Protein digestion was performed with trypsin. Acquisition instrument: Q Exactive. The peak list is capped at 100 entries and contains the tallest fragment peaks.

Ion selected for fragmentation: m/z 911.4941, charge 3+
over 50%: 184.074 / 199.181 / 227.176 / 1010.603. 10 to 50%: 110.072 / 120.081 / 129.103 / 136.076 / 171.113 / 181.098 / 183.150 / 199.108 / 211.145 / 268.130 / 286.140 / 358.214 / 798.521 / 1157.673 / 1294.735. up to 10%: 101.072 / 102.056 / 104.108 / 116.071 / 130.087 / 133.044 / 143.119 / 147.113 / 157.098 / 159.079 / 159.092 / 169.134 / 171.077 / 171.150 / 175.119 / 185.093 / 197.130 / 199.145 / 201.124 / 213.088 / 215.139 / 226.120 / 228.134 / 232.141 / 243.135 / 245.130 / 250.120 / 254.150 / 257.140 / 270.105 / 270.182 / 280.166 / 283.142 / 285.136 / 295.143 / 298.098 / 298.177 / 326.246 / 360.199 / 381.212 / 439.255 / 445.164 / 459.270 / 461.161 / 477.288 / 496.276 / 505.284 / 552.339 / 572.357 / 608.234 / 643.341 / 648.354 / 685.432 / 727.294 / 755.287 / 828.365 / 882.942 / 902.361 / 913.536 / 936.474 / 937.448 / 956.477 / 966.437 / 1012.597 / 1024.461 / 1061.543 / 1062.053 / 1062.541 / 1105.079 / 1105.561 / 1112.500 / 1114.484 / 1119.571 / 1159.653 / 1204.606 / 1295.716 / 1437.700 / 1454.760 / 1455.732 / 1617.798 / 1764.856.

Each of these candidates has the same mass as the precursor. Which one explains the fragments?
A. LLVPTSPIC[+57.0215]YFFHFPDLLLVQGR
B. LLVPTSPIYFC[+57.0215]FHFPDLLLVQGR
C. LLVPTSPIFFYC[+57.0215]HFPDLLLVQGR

C. Counting the matched b and y ions gives 16 for A, 16 for B and 20 for C.

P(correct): 99%
Peak labels: immonium Q (101.072), immonium H (110.072), immonium F (120.081), immonium C(cam) (133.044), immonium Y (136.076), int. SP-CO (157.098), int. VP-CO (169.134), int. PT-CO (171.113), y1 (175.119), int. PT-H2O (181.098), int. PI-CO (183.150), int. SP (185.093), int. VP (197.130), int. PT (199.108), a2 (199.181), int. PI (211.145), int. PD (213.088), b2 (227.176), int. VQ (228.134), y2 (232.141), int. FP (245.130), int. HF-CO (257.140), int. PTS-H2O (268.130), int. C[+57.0215]H-CO (270.105), int. VPT-H2O (280.166), int. HF (285.136), int. PTS (286.140), int. FF (295.143), int. C[+57.0215]H (298.098), int. VPT (298.177), b3 (326.246), int. PIF (358.214), y3 (360.199), int. PDLL (439.255), int. C[+57.0215]HF (445.164), y4 (459.270), int. YC[+57.0215]H (461.161), int. PTSPI (496.276), int. PIFF (505.284), int. PDLLL (552.339), y5 (572.357), int. FYC[+57.0215]H (608.234), y6 (685.432), y7 (798.521), y14++ (882.942), y8 (913.536), y15++ (956.477), y9 (1010.603), y17++ (1061.543), y17++ M+1 (1062.053), y18++ (1105.079), y10 (1157.673), y11 (1294.735), y12 (1454.760), y13 (1617.798), y14 (1764.856)